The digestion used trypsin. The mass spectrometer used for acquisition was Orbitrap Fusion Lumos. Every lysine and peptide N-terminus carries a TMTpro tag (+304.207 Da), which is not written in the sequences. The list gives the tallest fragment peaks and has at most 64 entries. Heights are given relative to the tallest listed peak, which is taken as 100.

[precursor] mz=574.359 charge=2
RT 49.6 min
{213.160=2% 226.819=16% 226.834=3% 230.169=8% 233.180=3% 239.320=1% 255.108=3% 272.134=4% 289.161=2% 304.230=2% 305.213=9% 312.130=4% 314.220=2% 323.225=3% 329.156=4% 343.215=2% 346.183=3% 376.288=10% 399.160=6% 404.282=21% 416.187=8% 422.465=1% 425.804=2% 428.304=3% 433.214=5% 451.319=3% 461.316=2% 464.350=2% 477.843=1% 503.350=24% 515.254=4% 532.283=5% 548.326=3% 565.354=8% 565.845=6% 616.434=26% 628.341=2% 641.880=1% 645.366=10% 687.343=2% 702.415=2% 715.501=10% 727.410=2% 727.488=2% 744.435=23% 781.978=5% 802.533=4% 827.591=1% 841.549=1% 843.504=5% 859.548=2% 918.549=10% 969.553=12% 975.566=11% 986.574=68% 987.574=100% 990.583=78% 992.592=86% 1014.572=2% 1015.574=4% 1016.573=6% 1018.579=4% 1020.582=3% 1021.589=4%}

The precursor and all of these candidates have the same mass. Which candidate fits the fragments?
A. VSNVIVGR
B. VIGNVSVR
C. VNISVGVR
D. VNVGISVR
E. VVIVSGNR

Option E: VVIVSGNR.

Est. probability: 99%
Matched peaks: 289.161: y2; 346.183: y3; 433.214: y4; 532.283: y5; 645.366: y6; 744.435: y7; 404.282: b1; 503.350: b2; 616.434: b3; 715.501: b4; 802.533: b5; 859.548: b6; 272.134: y2-NH3; 329.156: y3-NH3; 416.187: y4-NH3; 515.254: y5-NH3; 628.341: y6-NH3; 727.410: y7-NH3; 841.549: b6-H2O; 376.288: a1; 565.354: precursor-H2O++; 565.845: precursor-NH3++; 305.213: tag ion